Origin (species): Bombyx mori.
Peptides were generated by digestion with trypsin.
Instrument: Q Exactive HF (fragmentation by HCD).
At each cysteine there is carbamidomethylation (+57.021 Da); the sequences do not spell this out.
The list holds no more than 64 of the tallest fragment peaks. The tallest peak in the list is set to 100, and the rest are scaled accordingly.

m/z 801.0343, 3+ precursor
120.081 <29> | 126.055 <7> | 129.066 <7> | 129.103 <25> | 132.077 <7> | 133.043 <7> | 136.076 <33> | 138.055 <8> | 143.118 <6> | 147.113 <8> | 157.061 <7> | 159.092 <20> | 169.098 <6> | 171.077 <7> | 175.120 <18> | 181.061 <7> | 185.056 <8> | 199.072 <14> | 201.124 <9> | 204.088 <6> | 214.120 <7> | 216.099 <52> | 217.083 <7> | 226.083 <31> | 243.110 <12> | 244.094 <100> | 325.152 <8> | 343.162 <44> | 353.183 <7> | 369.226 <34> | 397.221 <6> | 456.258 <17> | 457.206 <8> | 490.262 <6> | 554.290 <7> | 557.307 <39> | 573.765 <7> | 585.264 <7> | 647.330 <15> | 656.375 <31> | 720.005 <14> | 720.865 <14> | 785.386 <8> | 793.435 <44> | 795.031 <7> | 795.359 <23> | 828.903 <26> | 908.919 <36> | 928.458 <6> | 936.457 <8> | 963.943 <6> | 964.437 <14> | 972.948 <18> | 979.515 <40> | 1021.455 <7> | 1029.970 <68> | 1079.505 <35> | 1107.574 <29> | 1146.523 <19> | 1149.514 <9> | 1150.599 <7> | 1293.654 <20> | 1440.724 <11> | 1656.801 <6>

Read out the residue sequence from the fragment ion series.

The precursor at m/z 801.0343 with charge 3+ has a neutral mass of 2400.081 Da.

y-ion series, C-terminus onward, starting at 19.018 (water plus a proton):
y1 175.120: +156.102 = R
y3 369.226: +194.106 = a mass that would fit P + P
y4 456.258: +87.032 = S
y5 557.307: +101.049 = T
y6 656.375: +99.068 = V
y7 793.435: +137.060 = H
y8 979.515: +186.080 = W
y9 1107.574: +128.059 = Q
y10 1293.654: +186.080 = W
y11 1440.724: +147.070 = F
y13 1656.801: +216.077 = a gap that fits D + T, or E + S (order open)
Remaining mass between the last y ion and MH+: 744.29 = an unread stretch

In the b series, reading runs from the N-terminus and begins at a proton (1.007):
b2 244.094: +243.087 = a gap that fits D + Q, or E + N, or G + W (order open)
b3 343.162: +99.068 = V
b4 457.206: +114.044 = N
b5 585.264: +128.058 = Q

Joining the ladders at b 585.264 and y 1656.801: 160.03 = C(+57.02)

Combined: [243.087 Da]VNQC[216.077 Da]FWQWHVTS[194.106 Da]R. These steps give only the mass of each gap.

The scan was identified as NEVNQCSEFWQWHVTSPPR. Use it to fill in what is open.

The gap of 243.087 is NE, calculated 243.086.
The gap of 216.077 is SE, calculated 216.075.
The gap of 194.106 is PP, calculated 194.106.
The peptide's calculated mass is 2400.071 Da.

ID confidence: confident
Peak assignments: 175.12 -> y1; 369.23 -> y3; 456.26 -> y4; 557.31 -> y5; 656.38 -> y6; 793.44 -> y7; 397.22 -> y7(2+); 979.52 -> y8; 490.26 -> y8(2+); 1107.57 -> y9; 554.29 -> y9(2+); 1293.65 -> y10; 647.33 -> y10(2+); 1440.72 -> y11; 720.87 -> y11(2+); 785.39 -> y12(2+); 1656.80 -> y13; 828.90 -> y13(2+); 908.92 -> y14(2+); 972.95 -> y15(2+); 1029.97 -> y16(2+); 1079.51 -> y17(2+); 720.01 -> y17(3+); 244.09 -> b2; 343.16 -> b3; 457.21 -> b4; 585.26 -> b5; 963.94 -> y15-H2O(2+); 964.44 -> y15-NH3(2+); 1021.46 -> y16-NH3(2+); 226.08 -> b2-H2O; 325.15 -> b3-H2O; 216.10 -> a2; 795.03 -> precursor-H2O(3+); 795.36 -> precursor-NH3(3+); 199.07 -> SE-H2O internal; 201.12 -> VT internal; 214.12 -> VN internal; 217.08 -> SE internal; 243.11 -> NQ internal; 120.08 -> imm. F; 133.04 -> imm. C(cam); 159.09 -> imm. W